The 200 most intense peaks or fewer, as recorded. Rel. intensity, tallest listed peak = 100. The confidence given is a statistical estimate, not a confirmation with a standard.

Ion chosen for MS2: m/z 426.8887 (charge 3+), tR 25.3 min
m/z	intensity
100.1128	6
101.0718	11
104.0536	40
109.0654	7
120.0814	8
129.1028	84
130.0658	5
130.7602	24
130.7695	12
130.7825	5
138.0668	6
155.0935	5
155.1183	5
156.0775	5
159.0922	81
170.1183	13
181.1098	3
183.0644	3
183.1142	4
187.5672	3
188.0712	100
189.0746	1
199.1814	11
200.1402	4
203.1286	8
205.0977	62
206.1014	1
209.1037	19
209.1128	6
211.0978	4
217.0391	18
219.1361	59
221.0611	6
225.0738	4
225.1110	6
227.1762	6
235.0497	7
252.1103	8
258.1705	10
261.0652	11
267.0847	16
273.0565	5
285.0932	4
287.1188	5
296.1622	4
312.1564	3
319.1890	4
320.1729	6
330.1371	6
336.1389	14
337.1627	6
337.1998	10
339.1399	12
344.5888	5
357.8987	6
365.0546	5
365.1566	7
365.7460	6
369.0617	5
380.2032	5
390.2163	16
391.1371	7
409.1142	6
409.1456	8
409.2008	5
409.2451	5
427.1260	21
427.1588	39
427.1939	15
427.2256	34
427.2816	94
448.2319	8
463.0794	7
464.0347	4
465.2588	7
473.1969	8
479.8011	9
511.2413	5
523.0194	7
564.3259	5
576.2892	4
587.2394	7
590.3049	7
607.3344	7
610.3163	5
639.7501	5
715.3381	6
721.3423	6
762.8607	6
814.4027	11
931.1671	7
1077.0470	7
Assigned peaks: 205.0977 -> y1, 336.1389 -> y2, 473.1969 -> y3, 587.2394 -> y4, 715.3381 -> y5, 814.4027 -> y6, 200.1402 -> b2, 337.1998 -> b3, 465.2588 -> b4, 564.3259 -> b5, 183.1142 -> b2-17, 319.1890 -> b3-18, 320.1729 -> b3-17, 448.2319 -> b4-17, 337.1627 -> int(AHQ), 380.2032 -> int(KNH), 101.0718 -> imm(Q), 104.0536 -> imm(M), 159.0922 -> imm(W), 206.1014 -> y1 M+1
Best candidate: KAHQVKNHMW, 0.99
Mods: none
Formula: C57H87N19O13S
Share of listed intensity explained: 25%
Bond coverage: 8 of 9
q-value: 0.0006
Protein match: DNA topoisomerase 2-alpha (TOP2A, P11388)
Position in protein: 352-361
Protein's organism: Homo sapiens
Observed mass: 1277.644 Da

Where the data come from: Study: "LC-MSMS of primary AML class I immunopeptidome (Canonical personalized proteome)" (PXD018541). Biological source: Homo sapiens. The sample: material: leukemic blasts; clinical group: acute myeloid leukemia; extract: MHC class I peptides. No protease step here; the peptides were measured undigested. Acquired on Q Exactive HF.